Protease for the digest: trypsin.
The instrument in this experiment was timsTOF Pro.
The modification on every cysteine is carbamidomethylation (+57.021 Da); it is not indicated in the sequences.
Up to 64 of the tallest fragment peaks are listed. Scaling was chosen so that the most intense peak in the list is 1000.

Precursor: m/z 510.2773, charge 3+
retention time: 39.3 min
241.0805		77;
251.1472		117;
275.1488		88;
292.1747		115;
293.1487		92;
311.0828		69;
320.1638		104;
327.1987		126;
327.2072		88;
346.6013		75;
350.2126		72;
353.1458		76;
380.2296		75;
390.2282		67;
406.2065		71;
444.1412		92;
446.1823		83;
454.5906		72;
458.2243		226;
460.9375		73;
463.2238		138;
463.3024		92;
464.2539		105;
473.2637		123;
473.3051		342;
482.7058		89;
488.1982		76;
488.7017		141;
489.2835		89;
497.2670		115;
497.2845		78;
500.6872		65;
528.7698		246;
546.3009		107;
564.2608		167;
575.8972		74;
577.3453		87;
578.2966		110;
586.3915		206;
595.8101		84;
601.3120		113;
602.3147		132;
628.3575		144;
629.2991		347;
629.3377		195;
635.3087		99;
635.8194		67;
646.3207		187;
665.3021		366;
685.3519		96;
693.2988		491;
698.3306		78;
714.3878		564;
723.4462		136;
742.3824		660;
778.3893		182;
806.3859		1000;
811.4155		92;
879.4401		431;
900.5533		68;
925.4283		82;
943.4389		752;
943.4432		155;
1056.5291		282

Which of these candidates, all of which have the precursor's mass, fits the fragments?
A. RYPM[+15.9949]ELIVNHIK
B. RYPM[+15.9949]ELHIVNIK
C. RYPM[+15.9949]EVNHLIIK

Answer: B, RYPM[+15.9949]ELHIVNIK. Ion matches (b and y): 4 for A, 10 for B and 2 for C.

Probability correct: 99%
Peak labels: 292.17 = a2, 463.22 = b7-H2O^2, 463.30 = internal LHIV, 473.31 = y4, 528.77 = b8^2, 564.26 = b4, 578.30 = b9^2, 586.39 = y5, 629.30 = b5-CH4SO, 665.30 = a5, 693.30 = b5, 723.45 = y6, 742.38 = b6-CH4SO, 778.39 = a6, 806.39 = b6, 879.44 = b7-CH4SO, 925.43 = b7-H2O, 943.44 = b7, 1056.53 = b8